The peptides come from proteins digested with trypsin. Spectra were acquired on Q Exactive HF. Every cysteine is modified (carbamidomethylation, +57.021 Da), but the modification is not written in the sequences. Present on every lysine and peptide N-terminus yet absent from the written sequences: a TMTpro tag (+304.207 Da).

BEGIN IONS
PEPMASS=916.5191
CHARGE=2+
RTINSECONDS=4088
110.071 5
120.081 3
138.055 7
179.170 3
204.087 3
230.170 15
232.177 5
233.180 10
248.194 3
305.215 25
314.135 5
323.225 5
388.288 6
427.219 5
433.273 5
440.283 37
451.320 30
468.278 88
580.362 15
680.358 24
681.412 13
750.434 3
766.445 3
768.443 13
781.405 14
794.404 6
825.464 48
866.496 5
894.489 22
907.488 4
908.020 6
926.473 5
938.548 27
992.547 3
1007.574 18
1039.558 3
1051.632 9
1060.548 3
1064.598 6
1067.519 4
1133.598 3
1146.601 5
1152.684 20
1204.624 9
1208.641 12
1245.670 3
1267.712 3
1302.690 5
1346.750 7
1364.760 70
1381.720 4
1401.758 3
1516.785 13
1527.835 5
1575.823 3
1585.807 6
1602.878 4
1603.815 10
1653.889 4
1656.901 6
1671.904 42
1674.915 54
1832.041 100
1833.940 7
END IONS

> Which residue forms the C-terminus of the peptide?
K (lysine).

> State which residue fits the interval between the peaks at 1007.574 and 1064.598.
The gap amounts to 57.024; the matching residue is glycine (G) at residue mass 57.021.

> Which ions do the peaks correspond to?
mz,ion
451.32,y1
580.36,y2
681.41,y3
768.44,y4
825.46,y5
938.55,y6
1051.63,y7
1152.68,y8
1267.71,y9
1364.76,y10
468.28,b1
680.36,b3
781.41,b4
894.49,b5
1007.57,b6
1064.60,b7
1381.72,b10
750.43,y4-18
1346.75,y10-18
440.28,a1
866.50,a5
1832.04,precursor
314.14,internal PDT
427.22,internal PDTL
305.22,tag ion

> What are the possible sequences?
YPDTLLGSTEK (very strong)